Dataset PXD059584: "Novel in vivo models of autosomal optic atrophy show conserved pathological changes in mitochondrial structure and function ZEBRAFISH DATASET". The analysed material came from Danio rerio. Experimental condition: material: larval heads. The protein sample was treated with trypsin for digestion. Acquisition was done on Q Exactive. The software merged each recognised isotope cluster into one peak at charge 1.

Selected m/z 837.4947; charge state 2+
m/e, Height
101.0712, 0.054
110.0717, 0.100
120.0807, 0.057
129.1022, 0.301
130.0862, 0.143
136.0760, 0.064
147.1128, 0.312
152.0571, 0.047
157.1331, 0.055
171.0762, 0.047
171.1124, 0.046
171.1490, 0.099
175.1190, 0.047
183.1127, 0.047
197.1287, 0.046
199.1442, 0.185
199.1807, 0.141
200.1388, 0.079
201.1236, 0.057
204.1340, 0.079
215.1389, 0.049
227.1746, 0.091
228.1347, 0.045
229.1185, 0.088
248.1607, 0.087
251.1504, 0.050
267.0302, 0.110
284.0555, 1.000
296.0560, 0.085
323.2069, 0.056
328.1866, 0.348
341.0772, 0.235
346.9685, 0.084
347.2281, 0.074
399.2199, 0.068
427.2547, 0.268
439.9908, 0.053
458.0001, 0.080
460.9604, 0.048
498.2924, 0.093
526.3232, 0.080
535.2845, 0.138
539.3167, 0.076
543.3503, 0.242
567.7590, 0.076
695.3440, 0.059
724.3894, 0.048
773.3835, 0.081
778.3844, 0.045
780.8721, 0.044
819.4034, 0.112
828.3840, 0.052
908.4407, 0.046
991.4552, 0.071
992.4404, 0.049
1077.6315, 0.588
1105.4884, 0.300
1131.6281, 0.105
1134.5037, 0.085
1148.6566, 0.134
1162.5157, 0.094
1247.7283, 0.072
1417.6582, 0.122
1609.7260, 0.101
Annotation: 147.1128 is y1 +K, 248.1607 is y2 +T, 347.2281 is y3 +V, 543.3503 is y5 +PV, 1077.6315 is y10, 539.3167 is y10 2+, 1148.6566 is y11 +A, 1247.7283 is y12 +V, 199.1442 is b2 +VV, 328.1866 is b3 +E, 427.2547 is b4 +V, 526.3232 is b5 +V, 129.1022 is y1-H2O, 130.0862 is y1-NH3, 171.1490 is a2, 323.2069 is internal-PPK, 535.2845 is internal-PPKPD
Possible identities:
* VVEVVAPPKPDPVVTK	99%
PTMs: none
Theoretical neutral mass: 1672.9764 Da
Cleavages seen: 9 of 15
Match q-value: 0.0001
Species: Danio rerio
Observed mass: 1672.975 Da
Order taken from the database: P7-D11, P12-V13